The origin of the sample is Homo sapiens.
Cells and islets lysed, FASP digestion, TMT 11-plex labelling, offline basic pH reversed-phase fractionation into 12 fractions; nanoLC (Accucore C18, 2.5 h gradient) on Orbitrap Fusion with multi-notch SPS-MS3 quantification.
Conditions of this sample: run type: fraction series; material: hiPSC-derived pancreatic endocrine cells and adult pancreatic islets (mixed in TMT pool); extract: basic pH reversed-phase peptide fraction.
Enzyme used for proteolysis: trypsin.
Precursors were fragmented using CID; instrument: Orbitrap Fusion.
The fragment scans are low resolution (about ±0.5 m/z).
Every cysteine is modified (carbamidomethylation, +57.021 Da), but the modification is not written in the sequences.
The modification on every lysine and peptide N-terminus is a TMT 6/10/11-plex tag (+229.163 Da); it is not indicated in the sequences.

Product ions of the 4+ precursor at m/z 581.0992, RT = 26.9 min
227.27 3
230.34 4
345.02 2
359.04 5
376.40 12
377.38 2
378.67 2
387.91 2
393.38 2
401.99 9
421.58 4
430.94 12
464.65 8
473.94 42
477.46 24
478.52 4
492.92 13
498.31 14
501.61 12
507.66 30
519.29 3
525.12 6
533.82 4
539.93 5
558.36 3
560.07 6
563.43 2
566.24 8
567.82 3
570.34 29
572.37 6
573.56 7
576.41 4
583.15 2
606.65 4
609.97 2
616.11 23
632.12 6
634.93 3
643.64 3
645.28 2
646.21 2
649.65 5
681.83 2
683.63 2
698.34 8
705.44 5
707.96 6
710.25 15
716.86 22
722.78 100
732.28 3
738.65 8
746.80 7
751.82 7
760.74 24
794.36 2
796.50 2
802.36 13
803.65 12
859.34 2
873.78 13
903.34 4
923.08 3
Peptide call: KESKEETPEVTK
Est. probability: 0.99
Chemical formula: C91[13C]16H181N19[15N]4O32 | Calculated monoisotopic mass: 2320.3661 Da | Precursor error: +0.7 ppm | Explained intensity: 30% | Backbone bonds with an ion: 6 of 11 | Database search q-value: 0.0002 | Protein match: Microtubule-associated protein 1B (MAP1B, P46821) | Species: Homo sapiens | Measured neutral mass: 2320.368 Da | Order not fixed by the main ion series: K1-S3, K4-E6, P8-E9
Peak annotations:
376.40,y1
477.46,y2
576.41,y3
401.99,y5^2
803.65,b3
710.25,b6^2
473.94,b6^3
760.74,b7^2
873.78,b9^2
616.11,b10^3
377.38,y1 M+1
478.52,y2 M+1